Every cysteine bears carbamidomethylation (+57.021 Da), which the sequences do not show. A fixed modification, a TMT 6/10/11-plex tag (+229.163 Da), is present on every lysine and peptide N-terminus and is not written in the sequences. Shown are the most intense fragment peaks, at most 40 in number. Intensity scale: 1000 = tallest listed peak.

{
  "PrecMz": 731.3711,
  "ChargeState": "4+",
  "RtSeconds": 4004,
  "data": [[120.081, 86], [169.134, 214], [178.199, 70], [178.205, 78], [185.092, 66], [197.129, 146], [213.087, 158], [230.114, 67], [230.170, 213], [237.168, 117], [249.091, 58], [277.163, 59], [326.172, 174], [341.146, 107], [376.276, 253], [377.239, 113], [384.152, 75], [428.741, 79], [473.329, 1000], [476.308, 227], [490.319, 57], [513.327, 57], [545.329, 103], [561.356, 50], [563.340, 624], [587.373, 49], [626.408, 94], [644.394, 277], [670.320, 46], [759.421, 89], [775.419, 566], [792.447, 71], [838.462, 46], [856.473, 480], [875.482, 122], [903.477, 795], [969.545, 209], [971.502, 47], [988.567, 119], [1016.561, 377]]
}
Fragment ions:
| m/z | ion |
|---|---|
| 376.276 | y1 |
| 473.329 | y2 |
| 237.168 | y2²⁺ |
| 587.373 | y3 |
| 644.394 | y4 |
| 759.421 | y5 |
| 856.473 | y6 |
| 428.741 | y6²⁺ |
| 971.502 | y7 |
| 377.239 | b1 |
| 476.308 | b2 |
| 563.340 | b3 |
| 775.419 | b5 |
| 903.477 | b6 |
| 1016.561 | b7 |
| 838.462 | y6-H2O |
| 545.329 | b3-H2O |
| 875.482 | a6 |
| 988.567 | a7 |
| 169.134 | PV-CO internal |
| 185.092 | SP internal |
| 197.129 | PV internal |
| 213.087 | PD internal |
| 249.091 | TM(+15.99) internal |
| 326.172 | PVE internal |
| 341.146 | PDQ internal |
| 384.152 | PDGN internal |
| 120.081 | Imm-F |
| 230.170 | whole tag |
Match: FVSPDQLPVEFGGTM(+15.99)TDPDGNPK
How sure: 99%
Modifications: oxidation on M15
Molecular formula: C124[13C]8H202N28[15N]2O42S
Monoisotopic mass: 2921.4523 Da
Share of listed intensity explained: 89%
Cleavages seen: 13 of 22
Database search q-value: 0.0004
Source protein: SEC14-like protein 4 (Sec14l4, Q8R0F9)
Residues: 231-253
Species: Mus musculus
Measured neutral mass: 2921.455 Da
Order not shown by the fragments: P4-D5, P8-T16

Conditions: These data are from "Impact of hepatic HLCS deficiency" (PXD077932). The biological source of the sample is Mus musculus. Recorded for this sample: run type: fraction series; material: liver; genotype: Hlcs floxed; time: 24 h fasted; tmt mix: eGFP-injected control and iCre-injected Hlcs liver knockout; fraction: 5. Enzymatic digestion was performed using trypsin. The instrument was Orbitrap Fusion Lumos, and the fragmentation method was HCD.